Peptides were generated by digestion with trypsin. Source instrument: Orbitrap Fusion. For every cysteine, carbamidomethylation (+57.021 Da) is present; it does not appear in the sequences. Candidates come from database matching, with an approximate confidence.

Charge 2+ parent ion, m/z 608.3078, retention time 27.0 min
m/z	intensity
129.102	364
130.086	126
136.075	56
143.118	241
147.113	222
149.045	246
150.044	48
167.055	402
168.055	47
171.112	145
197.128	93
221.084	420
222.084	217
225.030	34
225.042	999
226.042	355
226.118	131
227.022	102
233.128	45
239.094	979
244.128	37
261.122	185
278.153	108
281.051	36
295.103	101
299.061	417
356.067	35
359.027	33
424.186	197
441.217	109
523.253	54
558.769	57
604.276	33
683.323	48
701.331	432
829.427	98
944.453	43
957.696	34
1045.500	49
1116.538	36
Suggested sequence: VATDKPYYMK, probability 0.99
PTMs: none
Error: +0.4 ppm
Intensity explained: 32%
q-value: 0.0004
Order taken from the database: none
Assignments: 129.102: y1-H2O, 130.086: y1-NH3, 136.075: immonium Y, 143.118: a2, 147.113: y1, 171.112: b2, 278.153: y2, 424.186: y3-NH3, 441.217: y3, 523.253: y8^2, 558.769: y9^2, 604.276: y4, 701.331: y5, 829.427: y6, 944.453: y7, 1045.500: y8, 1116.538: y9